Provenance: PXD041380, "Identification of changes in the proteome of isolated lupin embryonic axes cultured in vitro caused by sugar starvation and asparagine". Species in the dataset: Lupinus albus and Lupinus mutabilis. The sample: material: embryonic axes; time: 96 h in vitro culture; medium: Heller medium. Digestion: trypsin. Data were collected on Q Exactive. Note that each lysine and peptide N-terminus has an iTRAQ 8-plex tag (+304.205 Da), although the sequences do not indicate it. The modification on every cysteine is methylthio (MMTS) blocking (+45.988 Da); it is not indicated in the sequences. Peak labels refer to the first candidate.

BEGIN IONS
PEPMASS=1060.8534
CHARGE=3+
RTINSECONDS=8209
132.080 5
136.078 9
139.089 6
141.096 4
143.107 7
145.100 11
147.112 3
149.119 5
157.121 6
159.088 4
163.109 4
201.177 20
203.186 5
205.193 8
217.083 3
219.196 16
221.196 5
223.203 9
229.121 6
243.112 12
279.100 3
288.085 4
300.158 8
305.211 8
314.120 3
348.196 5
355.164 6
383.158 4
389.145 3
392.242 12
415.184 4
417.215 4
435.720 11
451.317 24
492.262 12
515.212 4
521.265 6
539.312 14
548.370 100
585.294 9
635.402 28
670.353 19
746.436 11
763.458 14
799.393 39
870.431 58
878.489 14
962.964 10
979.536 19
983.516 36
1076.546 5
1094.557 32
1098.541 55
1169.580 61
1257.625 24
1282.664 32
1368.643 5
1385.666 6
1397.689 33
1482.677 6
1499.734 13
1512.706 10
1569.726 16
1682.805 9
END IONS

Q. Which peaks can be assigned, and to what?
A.
* 451.317 = y1 +K
* 548.370 = y2 +P
* 635.402 = y3 +S
* 763.458 = y4 +Q
* 878.489 = y5 +D
* 979.536 = y6 +T
* 1094.557 = y7 +D
* 1257.625 = y8 +Y
* 1499.734 = y10 +NQ
* 392.242 = b1 +S
* 539.312 = b2 +F
* 670.353 = b3 +M
* 799.393 = b4 +E
* 870.431 = b5 +A
* 983.516 = b6 +I
* 1098.541 = b7 +D
* 1169.580 = b8 +A
* 1282.664 = b9 +I
* 1397.689 = b10 +D
* 746.436 = y4-NH3
* 1076.546 = y7-H2O
* 1368.643 = y9-NH3
* 217.083 = internal-DT
* 415.184 = internal-DAID
* 305.211 = tag ion

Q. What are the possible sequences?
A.
  SFMEAIDAIDNGINQYDTDQSPK (99%)

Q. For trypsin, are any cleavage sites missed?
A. Zero missed sites.

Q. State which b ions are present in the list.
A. b1, b2, b3, b4, b5, b6, b7, b8, b9 and b10.

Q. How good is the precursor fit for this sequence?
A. Expected m/z 1060.8587; deviation -5.0 ppm.